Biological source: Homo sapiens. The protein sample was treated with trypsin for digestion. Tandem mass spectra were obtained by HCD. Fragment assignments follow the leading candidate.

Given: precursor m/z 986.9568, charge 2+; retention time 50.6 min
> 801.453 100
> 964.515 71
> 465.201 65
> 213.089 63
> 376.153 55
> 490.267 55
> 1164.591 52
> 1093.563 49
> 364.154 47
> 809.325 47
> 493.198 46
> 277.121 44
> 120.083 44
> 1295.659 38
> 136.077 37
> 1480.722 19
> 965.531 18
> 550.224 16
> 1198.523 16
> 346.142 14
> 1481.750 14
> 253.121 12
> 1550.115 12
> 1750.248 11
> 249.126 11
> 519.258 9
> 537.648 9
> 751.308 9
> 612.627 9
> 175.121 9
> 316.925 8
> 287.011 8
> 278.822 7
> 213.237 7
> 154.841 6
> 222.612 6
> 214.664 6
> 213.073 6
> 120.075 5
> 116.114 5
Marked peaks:
175.12	y(1) +R
490.27	y(4) +SID
801.45	y(7) +PTI
964.52	y(8) +Y
1093.56	y(9) +E
1164.59	y(10) +A
1295.66	y(11) +M
1480.72	y(13) +GQ
364.15	b(3) +(ac)-SSF
493.20	b(4) +E
550.22	b(5) +G
809.33	b(7) +QM
346.14	b(3)-H2O
465.20	a(4)
249.13	int FE-CO
277.12	int FE
120.08	Imm-F
136.08	Imm-Y
Possible sequences: {"(ac)-SSFEGQMAEYPTISIDR": "99%"}
Calculated monoisotopic mass: 1971.8884 Da
Precursor error: +5.4 ppm
Explained intensity: 72%
Observed mass: 1971.899 Da